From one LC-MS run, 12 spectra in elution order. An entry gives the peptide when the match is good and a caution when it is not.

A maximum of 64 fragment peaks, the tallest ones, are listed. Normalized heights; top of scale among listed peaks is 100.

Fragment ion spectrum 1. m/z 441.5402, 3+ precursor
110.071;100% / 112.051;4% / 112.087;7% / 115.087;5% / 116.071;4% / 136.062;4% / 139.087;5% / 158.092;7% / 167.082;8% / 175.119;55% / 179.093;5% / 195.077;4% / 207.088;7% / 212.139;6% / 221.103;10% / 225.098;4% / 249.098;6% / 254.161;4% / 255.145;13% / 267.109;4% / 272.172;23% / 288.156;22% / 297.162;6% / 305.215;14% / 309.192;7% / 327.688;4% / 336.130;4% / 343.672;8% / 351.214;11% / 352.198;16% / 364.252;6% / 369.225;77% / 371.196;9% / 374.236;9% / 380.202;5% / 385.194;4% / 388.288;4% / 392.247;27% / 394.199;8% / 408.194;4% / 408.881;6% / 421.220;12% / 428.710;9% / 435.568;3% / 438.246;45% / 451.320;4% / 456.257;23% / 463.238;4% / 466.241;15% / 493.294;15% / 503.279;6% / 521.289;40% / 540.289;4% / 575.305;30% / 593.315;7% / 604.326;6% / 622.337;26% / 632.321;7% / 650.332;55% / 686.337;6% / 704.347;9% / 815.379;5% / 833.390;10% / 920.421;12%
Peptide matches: {"(tmtpro)-SEEHS(ph)PPR": "confident"}
PTMs: a TMTpro tag on the N-terminus and phosphorylation on S5
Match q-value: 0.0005
Source protein: RNA-binding protein 12B (RBM12B, Q8IXT5)
Residues: 250-257
Species: Homo sapiens
Annotation: 175.12 is y1; 272.17 is y2; 369.23 is y3; 225.10 is y5+++; 392.25 is b1; 521.29 is b2; 650.33 is b3; 394.20 is b4++; 158.09 is y1-NH3; 254.16 is y2-H2O; 255.15 is y2-NH3; 351.21 is y3-H2O; 352.20 is y3-NH3; 438.25 is y4-H3PO4; 575.31 is y5-H3PO4; 288.16 is y5-H3PO4++; 704.35 is y6-H3PO4; 833.39 is y7-H3PO4; 503.28 is b2-H2O; 632.32 is b3-H2O; 385.19 is b4-H2O++; 428.71 is b5-H3PO4++; 364.25 is a1; 493.29 is a2; 622.34 is a3; 408.88 is p-H3PO4+++; 249.10 is internal EH-H2O; 267.11 is internal EH; 110.07 is immonium H; 112.09 is immonium R-NH3; 305.22 is cleaved tag

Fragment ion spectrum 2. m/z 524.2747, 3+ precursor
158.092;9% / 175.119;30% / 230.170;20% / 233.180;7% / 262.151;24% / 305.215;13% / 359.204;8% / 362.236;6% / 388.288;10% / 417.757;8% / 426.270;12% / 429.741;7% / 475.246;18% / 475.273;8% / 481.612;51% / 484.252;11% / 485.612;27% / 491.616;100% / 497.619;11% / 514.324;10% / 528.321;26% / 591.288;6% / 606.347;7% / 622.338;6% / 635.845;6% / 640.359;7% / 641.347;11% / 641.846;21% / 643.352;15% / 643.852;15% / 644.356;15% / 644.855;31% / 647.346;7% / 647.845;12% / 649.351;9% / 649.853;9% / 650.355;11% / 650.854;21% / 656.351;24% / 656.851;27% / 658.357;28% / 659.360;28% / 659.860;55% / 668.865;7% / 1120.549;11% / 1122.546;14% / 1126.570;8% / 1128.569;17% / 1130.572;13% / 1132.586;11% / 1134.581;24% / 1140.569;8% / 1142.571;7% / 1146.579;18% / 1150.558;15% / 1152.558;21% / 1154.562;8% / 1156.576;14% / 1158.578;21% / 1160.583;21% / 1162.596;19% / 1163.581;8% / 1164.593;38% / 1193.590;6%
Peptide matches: {"(tmtpro)-GSSSK(tmtpro)SS(ph)SR": "likely", "(tmtpro)-GSSSK(tmtpro)S(ph)SSR": "unlikely", "(tmtpro)-GS(ph)SSK(tmtpro)SSSR": "unlikely"}
Too few site-determining ions to place the modification firmly.
Source protein: FACT complex subunit SSRP1 (SSRP1, Q08945)
Residues: 646-654
Species: Homo sapiens
Annotation (top candidate): 175.12 is y1; 262.15 is y2; 1122.55 is y7; 362.24 is b1; 528.32 is b5++; 158.09 is y1-NH3; 606.35 is b7-H3PO4++; 491.62 is p-H3PO4+++; 305.22 is cleaved tag

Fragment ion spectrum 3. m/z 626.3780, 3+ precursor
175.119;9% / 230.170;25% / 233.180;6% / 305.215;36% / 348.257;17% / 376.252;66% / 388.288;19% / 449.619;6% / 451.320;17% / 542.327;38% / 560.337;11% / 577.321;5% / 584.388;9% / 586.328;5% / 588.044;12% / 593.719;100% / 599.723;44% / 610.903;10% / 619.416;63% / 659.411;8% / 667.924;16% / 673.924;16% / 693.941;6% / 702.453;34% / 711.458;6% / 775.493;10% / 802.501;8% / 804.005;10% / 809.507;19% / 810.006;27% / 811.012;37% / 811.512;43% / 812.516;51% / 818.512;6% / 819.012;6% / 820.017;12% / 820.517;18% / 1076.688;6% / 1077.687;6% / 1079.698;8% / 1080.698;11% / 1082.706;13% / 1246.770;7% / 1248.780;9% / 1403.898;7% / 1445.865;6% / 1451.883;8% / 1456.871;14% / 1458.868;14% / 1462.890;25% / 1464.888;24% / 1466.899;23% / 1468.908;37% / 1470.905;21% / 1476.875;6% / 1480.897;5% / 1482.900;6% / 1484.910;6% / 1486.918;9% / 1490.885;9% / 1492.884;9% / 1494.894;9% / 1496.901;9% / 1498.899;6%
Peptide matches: {"(tmtpro)-APS(ph)PTK(tmtpro)RK(tmtpro)": "probable"}
PTMs: a TMTpro tag on the N-terminus, phosphorylation on S3, a TMTpro tag on K6 and a TMTpro tag on K8
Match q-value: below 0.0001
Source protein: RNA-binding protein with serine-rich domain 1 (RNPS1, Q15287)
Residues: 25-32
Species: Homo sapiens
Annotation: 451.32 is y1; 619.42 is y5++; 376.25 is b1; 610.90 is y5-NH3++; 1403.90 is y7-H3PO4; 702.45 is y7-H3PO4++; 542.33 is b3-H3PO4; 348.26 is a1; 593.72 is p-H3PO4+++; 305.22 is cleaved tag

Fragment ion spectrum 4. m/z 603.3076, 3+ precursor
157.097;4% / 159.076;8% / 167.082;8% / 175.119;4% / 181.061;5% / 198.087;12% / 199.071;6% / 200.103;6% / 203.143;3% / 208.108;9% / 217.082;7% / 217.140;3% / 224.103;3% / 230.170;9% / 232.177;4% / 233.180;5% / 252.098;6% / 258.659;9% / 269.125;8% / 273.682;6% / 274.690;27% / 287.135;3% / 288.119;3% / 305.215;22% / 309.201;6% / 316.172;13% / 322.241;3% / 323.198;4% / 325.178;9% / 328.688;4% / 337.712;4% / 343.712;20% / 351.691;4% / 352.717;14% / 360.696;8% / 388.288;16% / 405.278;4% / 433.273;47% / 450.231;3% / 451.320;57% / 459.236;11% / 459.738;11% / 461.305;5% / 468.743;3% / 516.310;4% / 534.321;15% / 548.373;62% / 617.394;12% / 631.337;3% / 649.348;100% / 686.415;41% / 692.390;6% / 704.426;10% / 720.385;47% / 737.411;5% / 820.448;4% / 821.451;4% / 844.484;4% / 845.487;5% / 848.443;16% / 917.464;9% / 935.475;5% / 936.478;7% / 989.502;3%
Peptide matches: {"(tmtpro)-QTDAQSASS(ph)PK(tmtpro)": "confident"}
PTMs: a TMTpro tag on the N-terminus, phosphorylation on S9 and a TMTpro tag on K11
Source protein: Glutamate receptor-interacting protein 1 (GRIP1, Q9Y3R0)
Residues: 754-764
Species: Homo sapiens
Annotation: 451.32 is y1; 548.37 is y2; 274.69 is y2++; 433.27 is b1; 534.32 is b2; 649.35 is b3; 720.39 is b4; 848.44 is b5; 935.48 is b6; 617.39 is y3-H3PO4; 309.20 is y3-H3PO4++; 704.43 is y4-H3PO4; 352.72 is y4-H3PO4++; 516.31 is b2-H2O; 631.34 is b3-H2O; 917.46 is b6-H2O; 405.28 is a1; 692.39 is a4; 820.45 is a5; 159.08 is internal SA; 199.07 is internal TD-H2O; 200.10 is internal AQ; 217.08 is internal TD; 269.13 is internal AQS-H2O; 287.14 is internal AQS; 288.12 is internal TDA; 305.22 is cleaved tag

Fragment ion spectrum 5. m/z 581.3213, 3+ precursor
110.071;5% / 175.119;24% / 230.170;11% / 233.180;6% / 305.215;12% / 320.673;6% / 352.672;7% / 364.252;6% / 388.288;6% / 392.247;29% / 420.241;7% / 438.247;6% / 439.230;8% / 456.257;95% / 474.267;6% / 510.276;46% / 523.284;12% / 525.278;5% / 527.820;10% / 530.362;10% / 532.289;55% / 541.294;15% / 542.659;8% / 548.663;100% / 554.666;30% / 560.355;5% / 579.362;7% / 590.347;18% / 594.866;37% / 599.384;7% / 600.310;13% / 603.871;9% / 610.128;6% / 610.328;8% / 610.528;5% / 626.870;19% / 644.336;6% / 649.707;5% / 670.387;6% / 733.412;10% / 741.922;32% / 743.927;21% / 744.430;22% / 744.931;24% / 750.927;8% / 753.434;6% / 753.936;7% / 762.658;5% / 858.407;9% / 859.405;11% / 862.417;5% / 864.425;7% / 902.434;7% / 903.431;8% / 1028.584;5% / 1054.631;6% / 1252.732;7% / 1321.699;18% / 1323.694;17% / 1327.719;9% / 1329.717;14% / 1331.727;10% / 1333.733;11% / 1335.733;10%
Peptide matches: {"(tmtpro)-SPTPK(tmtpro)S(ph)PPSR": "confident"}
PTMs: a TMTpro tag on the N-terminus, a TMTpro tag on K5 and phosphorylation on S6
Source protein: Alpha-parvin (PARVA, Q9NVD7)
Residues: 14-23
Species: Homo sapiens
Annotation: 175.12 is y1; 456.26 is y4; 392.25 is b1; 590.35 is b3; 560.36 is b5++; 438.25 is y4-H2O; 439.23 is y4-NH3; 525.28 is y5-H3PO4; 1054.63 is y7-H3PO4; 527.82 is y7-H3PO4++; 1252.73 is y9-H3PO4; 626.87 is y9-H3PO4++; 594.87 is b6-H3PO4++; 364.25 is a1; 548.66 is p-H3PO4+++; 305.22 is cleaved tag

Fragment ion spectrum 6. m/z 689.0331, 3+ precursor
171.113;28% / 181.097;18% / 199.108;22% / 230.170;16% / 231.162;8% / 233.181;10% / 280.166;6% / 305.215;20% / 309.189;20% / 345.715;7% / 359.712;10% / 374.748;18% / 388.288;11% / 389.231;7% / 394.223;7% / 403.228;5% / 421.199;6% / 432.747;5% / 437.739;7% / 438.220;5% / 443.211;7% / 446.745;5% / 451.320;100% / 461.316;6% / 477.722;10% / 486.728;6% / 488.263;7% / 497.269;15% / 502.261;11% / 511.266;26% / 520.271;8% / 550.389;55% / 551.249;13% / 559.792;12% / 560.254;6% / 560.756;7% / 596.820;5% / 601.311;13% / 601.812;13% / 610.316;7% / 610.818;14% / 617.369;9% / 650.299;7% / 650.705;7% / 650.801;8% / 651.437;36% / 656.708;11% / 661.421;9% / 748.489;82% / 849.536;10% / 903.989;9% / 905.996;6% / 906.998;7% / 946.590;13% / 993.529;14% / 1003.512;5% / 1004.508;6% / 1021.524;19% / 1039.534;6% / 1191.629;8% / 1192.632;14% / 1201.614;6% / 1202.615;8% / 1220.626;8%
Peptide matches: {"(tmtpro)-RSS(ph)TSSEPTPTVK(tmtpro)": "likely", "(tmtpro)-RS(ph)STSSEPTPTVK(tmtpro)": "unlikely"}
Too few site-determining ions to place the modification firmly.
Source protein: Cytospin-A (SPECC1L, Q69YQ0)
Residues: 830-842
Species: Homo sapiens
Annotation (top candidate): 451.32 is y1; 550.39 is y2; 651.44 is y3; 748.49 is y4; 374.75 is y4++; 849.54 is y5; 946.59 is y6; 461.32 is b1; 231.16 is b1++; 560.25 is b7++; 617.37 is b3-H3PO4; 309.19 is b3-H3PO4++; 359.71 is b4-H3PO4++; 403.23 is b5-H3PO4++; 443.21 is b5-H2O++; 446.75 is b6-H3PO4++; 486.73 is b6-H2O++; 1021.52 is b7-H3PO4; 511.27 is b7-H3PO4++; 551.25 is b7-H2O++; 559.79 is b8-H3PO4++; 610.32 is b9-H3PO4++; 650.30 is b9-H2O++; 171.11 is internal PT-CO; 181.10 is internal PT-H2O; 199.11 is internal PT; 305.22 is cleaved tag; 560.76 is b7++ iso1; 650.80 is b9-H2O++ iso1

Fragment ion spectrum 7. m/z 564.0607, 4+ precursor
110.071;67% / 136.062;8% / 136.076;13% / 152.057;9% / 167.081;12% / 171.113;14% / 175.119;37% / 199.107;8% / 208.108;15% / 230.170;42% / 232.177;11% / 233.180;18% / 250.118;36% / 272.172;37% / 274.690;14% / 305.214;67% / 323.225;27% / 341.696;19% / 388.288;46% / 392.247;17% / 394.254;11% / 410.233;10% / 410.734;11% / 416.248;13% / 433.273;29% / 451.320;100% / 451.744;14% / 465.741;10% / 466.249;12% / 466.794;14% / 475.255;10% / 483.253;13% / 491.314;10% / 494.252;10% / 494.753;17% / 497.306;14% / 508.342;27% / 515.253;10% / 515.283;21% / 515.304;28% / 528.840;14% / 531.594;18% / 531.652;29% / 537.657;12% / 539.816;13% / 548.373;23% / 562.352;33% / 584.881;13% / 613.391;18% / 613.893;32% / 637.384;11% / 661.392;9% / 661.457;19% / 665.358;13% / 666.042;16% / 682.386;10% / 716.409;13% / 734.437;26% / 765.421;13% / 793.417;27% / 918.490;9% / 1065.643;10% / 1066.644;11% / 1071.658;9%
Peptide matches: {"(tmtpro)-QYS(ph)QHGLDGK(tmtpro)K(tmtpro)": "confident"}
PTMs: a TMTpro tag on the N-terminus, phosphorylation on S3, a TMTpro tag on K10 and a TMTpro tag on K11
Source protein: Exocyst complex component 7 (EXOC7, Q9UPT5)
Residues: 281-291
Species: Homo sapiens
Annotation: 451.32 is y1; 584.88 is y5++; 613.39 is y6++; 433.27 is b1; 665.36 is b3-H3PO4; 793.42 is b4-H3PO4; 465.74 is b5-H3PO4++; 494.25 is b6-H3PO4++; 110.07 is immonium H; 136.08 is immonium Y; 305.21 is cleaved tag

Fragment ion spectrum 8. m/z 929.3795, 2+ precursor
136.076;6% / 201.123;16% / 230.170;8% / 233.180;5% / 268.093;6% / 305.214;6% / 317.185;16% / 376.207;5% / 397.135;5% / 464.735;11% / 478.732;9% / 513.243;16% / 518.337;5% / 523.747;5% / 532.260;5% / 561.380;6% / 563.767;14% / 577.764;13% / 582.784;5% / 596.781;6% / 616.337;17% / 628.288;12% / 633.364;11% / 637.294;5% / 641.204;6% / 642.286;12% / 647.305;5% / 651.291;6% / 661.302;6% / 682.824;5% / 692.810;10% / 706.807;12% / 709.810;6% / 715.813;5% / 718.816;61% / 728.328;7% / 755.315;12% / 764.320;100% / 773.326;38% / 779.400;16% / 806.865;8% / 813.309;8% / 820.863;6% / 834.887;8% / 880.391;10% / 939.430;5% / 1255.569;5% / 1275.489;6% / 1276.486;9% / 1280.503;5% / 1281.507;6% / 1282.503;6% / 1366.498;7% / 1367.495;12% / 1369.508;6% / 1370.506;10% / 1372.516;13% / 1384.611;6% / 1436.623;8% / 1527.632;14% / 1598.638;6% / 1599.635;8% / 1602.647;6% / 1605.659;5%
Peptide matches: {"(tmtpro)-GRDYC(cam)S(ph)EEEDIT": "probable"}
PTMs: a TMTpro tag on the N-terminus, carbamidomethylation on C5 and phosphorylation on S6
Source protein: Uncharacterized protein C1orf21 (C1orf21, Q9H246)
Residues: 110-121
Species: Homo sapiens
Annotation: 518.34 is b2; 633.36 is b3; 813.31 is b10++; 616.34 is b3-NH3; 779.40 is b4-NH3; 939.43 is b5-NH3; 513.24 is b6-H3PO4++; 577.76 is b7-H3PO4++; 642.29 is b8-H3PO4++; 706.81 is b9-H3PO4++; 1527.63 is b10-H3PO4; 764.32 is b10-H3PO4++; 820.86 is b11-H3PO4++; 880.39 is p-H3PO4++; 136.08 is immonium Y; 305.21 is cleaved tag

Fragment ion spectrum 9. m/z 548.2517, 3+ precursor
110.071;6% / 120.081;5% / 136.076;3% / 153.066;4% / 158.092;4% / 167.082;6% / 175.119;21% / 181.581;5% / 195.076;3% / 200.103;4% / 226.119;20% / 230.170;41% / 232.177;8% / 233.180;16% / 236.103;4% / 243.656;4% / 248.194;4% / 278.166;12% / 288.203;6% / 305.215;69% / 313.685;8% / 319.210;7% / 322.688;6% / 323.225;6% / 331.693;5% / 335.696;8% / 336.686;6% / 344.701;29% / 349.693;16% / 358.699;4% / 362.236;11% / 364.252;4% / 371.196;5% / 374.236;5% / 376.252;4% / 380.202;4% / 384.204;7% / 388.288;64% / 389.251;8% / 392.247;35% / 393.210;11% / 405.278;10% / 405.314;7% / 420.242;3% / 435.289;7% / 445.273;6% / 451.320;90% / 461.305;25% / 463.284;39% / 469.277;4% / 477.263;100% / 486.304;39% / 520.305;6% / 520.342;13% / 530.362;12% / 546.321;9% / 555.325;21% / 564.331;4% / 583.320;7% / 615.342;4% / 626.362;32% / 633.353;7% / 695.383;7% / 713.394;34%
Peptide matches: {"(tmtpro)-SATS(ph)TSAS(ph)PTLR": "likely", "(tmtpro)-SATST(ph)SAS(ph)PTLR": "unlikely"}
Too few site-determining ions to place the modification firmly.
Source protein: Auxilin (DNAJC6, O75061)
Residues: 563-574
Species: Homo sapiens
Annotation (top candidate): 175.12 is y1; 288.20 is y2; 389.25 is y3; 486.30 is y4; 243.66 is y4++; 392.25 is b1; 463.28 is b2; 564.33 is b3; 158.09 is y1-NH3; 469.28 is y4-NH3; 555.33 is y5-H3PO4; 278.17 is y5-H3PO4++; 626.36 is y6-H3PO4; 313.69 is y6-H3PO4++; 713.39 is y7-H3PO4; 445.27 is b2-H2O; 546.32 is b3-H2O; 633.35 is b4-H3PO4; 364.25 is a1; 435.29 is a2; 305.22 is cleaved tag

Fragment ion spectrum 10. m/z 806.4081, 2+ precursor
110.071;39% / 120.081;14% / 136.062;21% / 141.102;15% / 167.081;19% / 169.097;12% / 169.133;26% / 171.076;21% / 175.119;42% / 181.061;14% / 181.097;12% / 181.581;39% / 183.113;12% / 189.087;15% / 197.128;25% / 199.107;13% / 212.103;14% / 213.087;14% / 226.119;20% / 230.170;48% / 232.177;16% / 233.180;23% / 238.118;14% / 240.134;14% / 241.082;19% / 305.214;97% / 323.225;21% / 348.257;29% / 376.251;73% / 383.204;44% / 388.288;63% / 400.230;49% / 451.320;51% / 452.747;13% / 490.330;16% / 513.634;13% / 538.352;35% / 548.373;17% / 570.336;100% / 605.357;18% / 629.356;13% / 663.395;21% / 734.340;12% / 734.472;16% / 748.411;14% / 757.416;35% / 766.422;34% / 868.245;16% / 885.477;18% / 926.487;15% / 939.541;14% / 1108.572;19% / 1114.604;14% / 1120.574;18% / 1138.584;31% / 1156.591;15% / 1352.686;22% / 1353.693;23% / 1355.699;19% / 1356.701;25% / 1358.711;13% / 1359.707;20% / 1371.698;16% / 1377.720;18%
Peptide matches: {"(tmtpro)-APSS(ph)LSDAVPQR": "possible", "(tmtpro)-APS(ph)SLSDAVPQR": "unlikely"}
Too few site-determining ions to place the modification firmly.
Source protein: SURP and G-patch domain-containing protein 2 (SUGP2, Q8IX01)
Residues: 570-581
Species: Homo sapiens
Annotation (top candidate): 175.12 is y1; 400.23 is y3; 570.34 is y5; 885.48 is y8; 376.25 is b1; 383.20 is y3-NH3; 1138.58 is y11-H3PO4; 629.36 is b4-H3PO4; 1114.60 is b9-H3PO4; 348.26 is a1; 757.42 is p-H3PO4++; 305.21 is cleaved tag

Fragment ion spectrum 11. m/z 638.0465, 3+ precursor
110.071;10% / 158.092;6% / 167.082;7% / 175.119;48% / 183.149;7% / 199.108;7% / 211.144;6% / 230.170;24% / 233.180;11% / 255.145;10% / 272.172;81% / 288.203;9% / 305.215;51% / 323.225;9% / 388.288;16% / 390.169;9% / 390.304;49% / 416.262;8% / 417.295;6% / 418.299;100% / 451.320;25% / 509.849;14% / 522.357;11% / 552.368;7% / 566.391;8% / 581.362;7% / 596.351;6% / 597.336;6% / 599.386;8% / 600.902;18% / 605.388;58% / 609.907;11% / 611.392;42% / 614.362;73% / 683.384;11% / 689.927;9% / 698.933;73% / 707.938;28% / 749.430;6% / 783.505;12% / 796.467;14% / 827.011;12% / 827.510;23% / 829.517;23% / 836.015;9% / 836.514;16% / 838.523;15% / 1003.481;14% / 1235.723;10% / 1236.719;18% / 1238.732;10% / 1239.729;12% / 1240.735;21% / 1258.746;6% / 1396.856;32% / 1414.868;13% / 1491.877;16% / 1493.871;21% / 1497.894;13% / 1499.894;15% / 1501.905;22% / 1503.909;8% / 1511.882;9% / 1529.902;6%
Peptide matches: {"(tmtpro)-IPAK(tmtpro)LS(ph)PTQLR": "confident"}
PTMs: a TMTpro tag on the N-terminus, a TMTpro tag on K4 and phosphorylation on S6
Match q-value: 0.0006
Source protein: Protein timeless homolog (TIMELESS, Q9UNS1)
Residues: 1082-1092
Species: Homo sapiens
Annotation: 175.12 is y1; 288.20 is y2; 416.26 is y3; 614.36 is y5; 418.30 is b1; 509.85 is b4++; 566.39 is b5++; 158.09 is y1-NH3; 596.35 is y5-H2O; 597.34 is y5-NH3; 683.38 is y6-H3PO4; 796.47 is y7-H3PO4; 1396.86 is y10-H3PO4; 698.93 is y10-H3PO4++; 600.90 is b6-H3PO4++; 390.30 is a1; 605.39 is p-H3PO4+++; 199.11 is internal PT; 305.22 is cleaved tag

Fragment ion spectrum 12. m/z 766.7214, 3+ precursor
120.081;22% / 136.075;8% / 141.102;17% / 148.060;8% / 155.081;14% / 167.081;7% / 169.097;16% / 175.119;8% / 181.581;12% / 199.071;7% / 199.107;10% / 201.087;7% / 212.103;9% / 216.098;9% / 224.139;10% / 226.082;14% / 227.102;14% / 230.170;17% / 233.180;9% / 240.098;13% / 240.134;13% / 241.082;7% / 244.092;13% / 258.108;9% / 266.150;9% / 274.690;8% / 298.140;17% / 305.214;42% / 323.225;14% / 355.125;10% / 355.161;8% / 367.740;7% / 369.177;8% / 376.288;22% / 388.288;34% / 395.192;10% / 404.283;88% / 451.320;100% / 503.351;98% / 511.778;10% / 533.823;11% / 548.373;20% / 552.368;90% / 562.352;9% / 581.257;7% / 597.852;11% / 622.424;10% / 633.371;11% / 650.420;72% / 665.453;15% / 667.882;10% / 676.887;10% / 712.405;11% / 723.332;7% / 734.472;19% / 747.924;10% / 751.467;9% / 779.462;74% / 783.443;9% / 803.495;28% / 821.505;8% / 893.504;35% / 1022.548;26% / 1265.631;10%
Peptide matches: {"(tmtpro)-VVFENEQDNSS(ph)LTK(tmtpro)": "probable"}
PTMs: a TMTpro tag on the N-terminus, phosphorylation on S11 and a TMTpro tag on K14
Source protein: Bridge-like lipid transfer protein family member 1 (BLTP1, Q2LD37)
Residues: 2745-2758
Species: Homo sapiens
Annotation: 451.32 is y1; 552.37 is y2; 665.45 is y3; 404.28 is b1; 503.35 is b2; 650.42 is b3; 779.46 is b4; 893.50 is b5; 1022.55 is b6; 1265.63 is b8; 734.47 is y4-H3PO4; 367.74 is y4-H3PO4++; 821.51 is y5-H3PO4; 376.29 is a1; 622.42 is a3; 751.47 is a4; 216.10 is internal EN-CO; 226.08 is internal EN-H2O; 240.10 is internal EQ-H2O; 244.09 is internal EN; 258.11 is internal EQ; 120.08 is immonium F; 305.21 is cleaved tag

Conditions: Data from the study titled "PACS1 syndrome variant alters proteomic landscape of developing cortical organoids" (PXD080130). Taxon: Homo sapiens. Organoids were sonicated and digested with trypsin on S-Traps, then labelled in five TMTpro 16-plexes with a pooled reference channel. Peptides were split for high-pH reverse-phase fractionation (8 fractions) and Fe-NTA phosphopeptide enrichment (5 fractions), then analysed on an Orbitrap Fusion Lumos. Sample details: material: cortical organoids. The proteins had been digested by trypsin. MS2 spectra: HCD, acquired on Orbitrap Fusion Lumos.